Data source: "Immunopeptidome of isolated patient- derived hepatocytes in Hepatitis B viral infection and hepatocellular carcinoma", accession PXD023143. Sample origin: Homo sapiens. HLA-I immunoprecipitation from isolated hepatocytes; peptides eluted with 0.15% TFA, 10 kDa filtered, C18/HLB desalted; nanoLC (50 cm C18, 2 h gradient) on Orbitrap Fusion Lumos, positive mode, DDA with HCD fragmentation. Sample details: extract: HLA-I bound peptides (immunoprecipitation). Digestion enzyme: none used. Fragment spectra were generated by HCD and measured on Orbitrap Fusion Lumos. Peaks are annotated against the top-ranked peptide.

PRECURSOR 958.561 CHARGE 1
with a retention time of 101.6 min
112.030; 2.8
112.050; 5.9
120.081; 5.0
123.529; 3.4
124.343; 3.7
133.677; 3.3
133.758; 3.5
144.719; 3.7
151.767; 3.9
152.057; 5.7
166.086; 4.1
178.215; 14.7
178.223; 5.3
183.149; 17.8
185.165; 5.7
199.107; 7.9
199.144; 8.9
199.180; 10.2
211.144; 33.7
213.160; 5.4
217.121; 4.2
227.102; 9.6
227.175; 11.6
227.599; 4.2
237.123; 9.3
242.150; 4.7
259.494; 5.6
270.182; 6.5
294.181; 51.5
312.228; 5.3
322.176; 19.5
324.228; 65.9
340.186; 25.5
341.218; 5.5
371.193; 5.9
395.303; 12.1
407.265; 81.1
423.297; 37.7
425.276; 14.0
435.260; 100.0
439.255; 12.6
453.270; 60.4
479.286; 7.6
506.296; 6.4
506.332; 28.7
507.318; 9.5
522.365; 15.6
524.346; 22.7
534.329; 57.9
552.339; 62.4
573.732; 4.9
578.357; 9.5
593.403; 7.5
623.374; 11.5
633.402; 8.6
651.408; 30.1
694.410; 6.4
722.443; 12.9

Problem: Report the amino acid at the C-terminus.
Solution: Phenylalanine, written F.

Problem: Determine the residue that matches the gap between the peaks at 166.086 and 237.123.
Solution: The residue matching the gap of 71.037 is alanine (A), residue mass 71.037.

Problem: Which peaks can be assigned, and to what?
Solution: y1 +F 166.086 | y2 +A 237.123 | y5 +VVA 506.296 | b2 +EP 227.102 | b3 +L 340.186 | b4 +L 453.270 | b5 +V 552.339 | b6 +V 651.408 | b7 +A 722.443 | b4-H2O 435.260 | b5-H2O 534.329 | b6-H2O 633.402 | a2 199.107 | a4 425.276 | a5 524.346 | int. VAA 242.150 | int. VVA 270.182 | int. LVV 312.228 | int. PLL 324.228 | int. VVAA 341.218 | int. PLLV 423.297 | int. PLLVV 522.365 | int. PLLVVA 593.403 | imm(F) 120.081

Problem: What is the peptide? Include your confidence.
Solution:
- EPLLVVAAF | 99%

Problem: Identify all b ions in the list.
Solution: b2, b3, b4, b5, b6 and b7.

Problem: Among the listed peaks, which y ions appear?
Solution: y1, y2 and y5.

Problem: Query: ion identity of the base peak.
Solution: The peak at m/z 435.260 is assigned to b4-H2O, which represents the first 4 residues (EPLL), charge 1+ after loss of water.

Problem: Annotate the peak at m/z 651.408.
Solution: The ion at m/z 651.408 is b6, corresponding to the first 6 residues (EPLLVV), charge 1+.